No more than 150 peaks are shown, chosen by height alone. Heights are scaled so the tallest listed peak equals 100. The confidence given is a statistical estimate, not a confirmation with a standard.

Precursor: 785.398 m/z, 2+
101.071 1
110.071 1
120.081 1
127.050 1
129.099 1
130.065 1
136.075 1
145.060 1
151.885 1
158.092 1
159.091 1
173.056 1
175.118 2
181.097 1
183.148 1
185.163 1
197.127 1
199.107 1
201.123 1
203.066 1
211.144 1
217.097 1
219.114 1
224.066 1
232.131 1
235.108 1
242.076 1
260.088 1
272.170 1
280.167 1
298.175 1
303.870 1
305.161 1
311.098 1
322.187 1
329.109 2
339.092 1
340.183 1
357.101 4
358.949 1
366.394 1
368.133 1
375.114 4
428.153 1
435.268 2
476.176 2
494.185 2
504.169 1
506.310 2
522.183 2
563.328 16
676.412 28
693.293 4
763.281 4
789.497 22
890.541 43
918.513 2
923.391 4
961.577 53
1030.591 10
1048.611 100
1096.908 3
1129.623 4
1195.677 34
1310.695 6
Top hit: N(+0.98)GSDFSATILGALFR
Confidence in the match: firm, 98%
Modifications: deamidation on N1; Monoisotopic mass: 1568.7835 Da; Intensity explained: 91%; Precursor neutral mass: 1568.781 Da
Marked peaks:
m/z 120.081: F immonium
m/z 145.060: a2
m/z 158.092: y1-NH3
m/z 173.056: b2
m/z 175.118: y1
m/z 203.066: internal SD
m/z 217.097: internal FS-H2O
m/z 235.108: internal FS
m/z 242.076: b3-H2O
m/z 260.088: b3
m/z 305.161: y2-NH3
m/z 322.187: y2
m/z 357.101: b4-H2O
m/z 375.114: b4
m/z 435.268: y3
m/z 494.185: a5
m/z 504.169: b5-H2O
m/z 506.310: y4
m/z 522.183: b5
m/z 563.328: y5
m/z 676.412: y6
m/z 763.281: b8-H2O
m/z 789.497: y7
m/z 890.541: y8
m/z 961.577: y9
m/z 1030.591: y10-H2O
m/z 1048.611: y10
m/z 1195.677: y11
m/z 1310.695: y12

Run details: Sample from Polytomella sp. SAG 198.80. The sample: strain: SAG 198.80; material: cells; medium: HBP medium with butyrate (1 gC/L); time: exponential growth phase. Digested with trypsin. The mass spectrometer was Q Exactive HF.